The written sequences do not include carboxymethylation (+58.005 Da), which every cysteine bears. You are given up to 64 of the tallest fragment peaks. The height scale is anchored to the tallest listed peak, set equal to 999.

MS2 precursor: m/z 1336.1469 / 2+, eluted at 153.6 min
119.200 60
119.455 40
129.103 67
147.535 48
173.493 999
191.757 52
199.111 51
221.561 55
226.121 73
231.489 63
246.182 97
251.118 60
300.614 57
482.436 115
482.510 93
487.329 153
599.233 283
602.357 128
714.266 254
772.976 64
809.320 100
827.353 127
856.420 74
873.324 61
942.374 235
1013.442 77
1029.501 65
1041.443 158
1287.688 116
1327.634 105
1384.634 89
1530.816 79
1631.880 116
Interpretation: [-17.0265]-QEDKDDLDVTELTNEDLLDQLVK, 0.90
Modifications: cyclisation to pyroglutamate on the N-terminus; Formula: C113H183N27O47; Explained intensity: 45%; Backbone bonds with an ion: 9 of 22; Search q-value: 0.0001; Protein: Lamina-associated polypeptide 2, isoform alpha (TMPO, P42166); Location: 104-126; Taxon: Homo sapiens
Identified fragments:
b5 599.233
b6 714.266
b8 942.374
b9 1041.443
y4 487.329
y5 602.357
b7 827.353
y11 1287.688
prec-NH3(2+) 1327.634
b7-H2O 809.320
y2 246.182
b12 1384.634
y1-H2O 129.103

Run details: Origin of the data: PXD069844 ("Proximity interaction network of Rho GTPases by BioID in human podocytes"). The material is from Homo sapiens. Sample details: material: immortalized podocytes, streptavidin pulldown. Digestion of the proteins employed trypsin. Tandem mass spectra were obtained on Orbitrap Fusion.